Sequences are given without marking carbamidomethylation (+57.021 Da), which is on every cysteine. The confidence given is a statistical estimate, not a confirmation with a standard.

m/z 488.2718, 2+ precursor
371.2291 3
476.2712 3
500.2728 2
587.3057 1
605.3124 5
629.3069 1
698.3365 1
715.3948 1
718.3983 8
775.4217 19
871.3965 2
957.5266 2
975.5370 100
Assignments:
476.2712 → y4
605.3124 → y5 +E
718.3983 → y6 +I
775.4217 → y7 +G
371.2291 → b3 +K[Lactyl]GI
500.2728 → b4 +E
629.3069 → b5 +E
587.3057 → y5-H2O
698.3365 → b6-H2O
975.5370 → parent
Assignment: K[Lactyl]GIEESLK
ID confidence: 75%
Next best: none

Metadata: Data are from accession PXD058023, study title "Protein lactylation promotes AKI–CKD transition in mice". The sample under study is from Mus musculus. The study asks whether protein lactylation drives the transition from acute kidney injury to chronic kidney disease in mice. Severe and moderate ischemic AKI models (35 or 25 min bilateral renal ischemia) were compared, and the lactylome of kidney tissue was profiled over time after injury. Sample conditions: material: kidney. The protease used was trypsin. Acquisition instrument: timsTOF Pro. Multiply charged fragments may be listed at their singly charged m/z, since the data were charge-deconvoluted.